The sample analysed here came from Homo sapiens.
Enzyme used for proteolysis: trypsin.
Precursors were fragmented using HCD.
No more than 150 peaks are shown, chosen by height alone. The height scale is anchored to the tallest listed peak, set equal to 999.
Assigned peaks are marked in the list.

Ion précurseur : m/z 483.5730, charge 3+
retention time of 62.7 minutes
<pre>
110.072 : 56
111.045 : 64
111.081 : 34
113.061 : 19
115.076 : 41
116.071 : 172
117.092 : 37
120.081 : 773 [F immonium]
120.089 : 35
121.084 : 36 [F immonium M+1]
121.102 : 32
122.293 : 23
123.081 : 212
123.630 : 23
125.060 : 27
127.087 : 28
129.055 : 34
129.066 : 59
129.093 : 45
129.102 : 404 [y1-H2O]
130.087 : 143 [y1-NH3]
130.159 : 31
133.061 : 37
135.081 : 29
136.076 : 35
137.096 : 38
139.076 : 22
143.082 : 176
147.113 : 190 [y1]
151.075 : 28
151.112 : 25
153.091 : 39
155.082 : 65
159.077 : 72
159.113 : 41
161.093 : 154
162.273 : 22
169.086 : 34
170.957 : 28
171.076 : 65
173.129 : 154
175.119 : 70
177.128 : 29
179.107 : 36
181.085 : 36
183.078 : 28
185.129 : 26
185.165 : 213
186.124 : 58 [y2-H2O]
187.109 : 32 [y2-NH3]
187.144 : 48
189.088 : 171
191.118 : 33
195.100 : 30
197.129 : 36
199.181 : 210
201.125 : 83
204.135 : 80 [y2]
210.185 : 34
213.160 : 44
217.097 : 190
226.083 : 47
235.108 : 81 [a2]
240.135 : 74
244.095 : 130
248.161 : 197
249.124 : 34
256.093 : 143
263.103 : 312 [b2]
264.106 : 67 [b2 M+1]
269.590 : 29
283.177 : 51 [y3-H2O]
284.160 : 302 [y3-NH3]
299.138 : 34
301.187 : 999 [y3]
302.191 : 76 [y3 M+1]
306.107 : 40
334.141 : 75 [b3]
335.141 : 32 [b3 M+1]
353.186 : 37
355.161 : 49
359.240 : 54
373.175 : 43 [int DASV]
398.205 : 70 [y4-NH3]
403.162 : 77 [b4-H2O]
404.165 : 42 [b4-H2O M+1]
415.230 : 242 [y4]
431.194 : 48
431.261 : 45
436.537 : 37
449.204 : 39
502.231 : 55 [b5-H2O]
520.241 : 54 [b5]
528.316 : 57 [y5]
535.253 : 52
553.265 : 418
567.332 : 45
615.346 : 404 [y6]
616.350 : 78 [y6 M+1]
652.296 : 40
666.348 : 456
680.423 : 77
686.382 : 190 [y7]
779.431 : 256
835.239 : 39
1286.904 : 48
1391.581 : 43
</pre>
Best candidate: FDASVDQASINPGK (prob. 99%)
Chemical formula: C62H97N17O23
Mass error: +2.0 ppm
Matched intensity: 46%
Cleavages seen: 10 of 13
Protein: Hexokinase-3 (HK3, P52790)
Species: Homo sapiens
Observed mass: 1447.697 Da
Order not shown by the fragments: F1-D2, S4-V5, D6-Q7